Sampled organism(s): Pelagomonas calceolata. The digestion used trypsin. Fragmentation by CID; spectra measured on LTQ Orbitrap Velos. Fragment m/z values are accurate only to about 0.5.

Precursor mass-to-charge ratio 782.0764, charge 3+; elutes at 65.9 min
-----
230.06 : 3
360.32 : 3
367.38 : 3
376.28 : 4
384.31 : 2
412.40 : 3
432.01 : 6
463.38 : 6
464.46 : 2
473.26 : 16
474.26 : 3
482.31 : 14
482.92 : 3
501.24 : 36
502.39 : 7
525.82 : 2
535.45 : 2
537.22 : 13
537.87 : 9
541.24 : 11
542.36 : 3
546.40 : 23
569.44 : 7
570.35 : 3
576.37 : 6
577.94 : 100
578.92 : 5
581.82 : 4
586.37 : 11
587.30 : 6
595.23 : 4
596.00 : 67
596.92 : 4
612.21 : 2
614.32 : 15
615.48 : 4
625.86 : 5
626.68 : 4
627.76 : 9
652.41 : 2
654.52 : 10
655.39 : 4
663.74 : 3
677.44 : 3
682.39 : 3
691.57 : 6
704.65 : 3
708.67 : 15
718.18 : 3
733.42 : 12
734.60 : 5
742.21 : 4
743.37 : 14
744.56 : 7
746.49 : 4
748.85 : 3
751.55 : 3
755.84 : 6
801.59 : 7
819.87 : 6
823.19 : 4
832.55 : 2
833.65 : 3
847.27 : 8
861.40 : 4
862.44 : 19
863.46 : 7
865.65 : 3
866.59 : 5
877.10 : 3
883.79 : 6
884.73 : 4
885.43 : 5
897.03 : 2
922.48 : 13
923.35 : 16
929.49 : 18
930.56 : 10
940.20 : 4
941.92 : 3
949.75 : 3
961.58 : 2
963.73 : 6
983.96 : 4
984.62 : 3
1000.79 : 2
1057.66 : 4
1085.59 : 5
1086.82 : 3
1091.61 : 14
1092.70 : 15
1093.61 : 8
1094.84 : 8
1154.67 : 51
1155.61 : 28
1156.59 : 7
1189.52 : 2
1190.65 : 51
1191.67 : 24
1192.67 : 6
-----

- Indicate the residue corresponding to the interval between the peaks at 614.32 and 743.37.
  A gap of 129.05 fits glutamate (E), residue mass 129.04.

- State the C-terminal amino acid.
  Arginine, R.

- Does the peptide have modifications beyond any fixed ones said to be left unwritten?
  Yes, it has a TMT 6/10/11-plex tag on the N-terminus.

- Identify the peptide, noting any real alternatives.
    [TMT6plex]-ENIFETQVPGAWELPSAAR - 99%

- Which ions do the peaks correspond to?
  501.24  y5
614.32  y6
743.37  y7
929.49  y8
1154.67  y11
577.94  y11++
627.76  y12++
473.26  b2
586.37  b3
733.42  b4
862.44  b5
482.31  b6++
1091.61  b7
546.40  b7++
1190.65  b8
596.00  b8++
708.67  b11++
922.48  b14++
474.26  b2 isotope
502.39  y5 isotope
587.30  b3 isotope
615.48  y6 isotope
734.60  b4 isotope
744.56  y7 isotope
863.46  b5 isotope
930.56  y8 isotope
1155.61  y11 isotope
1191.67  b8 isotope

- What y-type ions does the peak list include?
  y5, y6, y7, y8, y11 and y12.

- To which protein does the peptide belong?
  6,7-dimethyl-8-ribityllumazine synthase (PECAL_2P10300, A0A8J2SDS6), residues 83 to 101.